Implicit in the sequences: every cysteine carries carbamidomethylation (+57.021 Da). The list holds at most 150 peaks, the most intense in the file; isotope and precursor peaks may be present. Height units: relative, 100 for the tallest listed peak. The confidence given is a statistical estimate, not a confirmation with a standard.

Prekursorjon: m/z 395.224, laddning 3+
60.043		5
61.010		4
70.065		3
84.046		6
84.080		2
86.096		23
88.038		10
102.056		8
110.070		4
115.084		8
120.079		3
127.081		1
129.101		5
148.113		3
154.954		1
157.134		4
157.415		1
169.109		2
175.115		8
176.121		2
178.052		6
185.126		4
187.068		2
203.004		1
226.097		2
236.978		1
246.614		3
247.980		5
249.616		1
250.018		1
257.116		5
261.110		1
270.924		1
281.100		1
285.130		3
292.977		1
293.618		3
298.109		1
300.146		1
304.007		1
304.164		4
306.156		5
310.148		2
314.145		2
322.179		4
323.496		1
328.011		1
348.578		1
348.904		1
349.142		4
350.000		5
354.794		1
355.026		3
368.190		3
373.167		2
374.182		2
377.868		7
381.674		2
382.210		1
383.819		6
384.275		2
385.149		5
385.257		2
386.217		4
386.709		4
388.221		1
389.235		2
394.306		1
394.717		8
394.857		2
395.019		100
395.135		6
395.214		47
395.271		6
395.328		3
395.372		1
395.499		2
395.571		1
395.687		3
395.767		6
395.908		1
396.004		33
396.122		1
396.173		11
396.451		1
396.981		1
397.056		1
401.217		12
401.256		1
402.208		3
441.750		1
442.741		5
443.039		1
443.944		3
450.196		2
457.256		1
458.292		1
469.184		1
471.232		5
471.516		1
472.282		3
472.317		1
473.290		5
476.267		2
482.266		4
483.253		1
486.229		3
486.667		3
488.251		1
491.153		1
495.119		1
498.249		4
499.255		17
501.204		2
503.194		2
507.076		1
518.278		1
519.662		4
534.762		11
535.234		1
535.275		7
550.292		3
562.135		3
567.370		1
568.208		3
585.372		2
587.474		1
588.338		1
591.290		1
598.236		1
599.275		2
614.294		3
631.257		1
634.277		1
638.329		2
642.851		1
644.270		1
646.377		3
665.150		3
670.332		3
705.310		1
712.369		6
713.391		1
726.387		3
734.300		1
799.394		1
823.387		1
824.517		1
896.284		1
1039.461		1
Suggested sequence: DRQAQLSPLR (confidence 90%)
PTMs: none
Chemical formula: C49H86N18O16
Intensity explained: 9%
Measured neutral mass: 1182.650 Da
Assignments: 385.257 -> y3, 472.282 -> y4, 585.372 -> y5, 471.232 -> b4, 300.146 -> b5^2, 712.369 -> b6, 799.394 -> b7, 567.370 -> y5-18, 88.038 -> a1, 70.065 -> imm(P), 86.096 -> imm(L/I)

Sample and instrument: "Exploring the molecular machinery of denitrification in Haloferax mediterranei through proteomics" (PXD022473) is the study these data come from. The sample was obtained from Haloferax mediterranei ATCC 33500. Proteins were digested with trypsin. Peptide fragmentation: CID.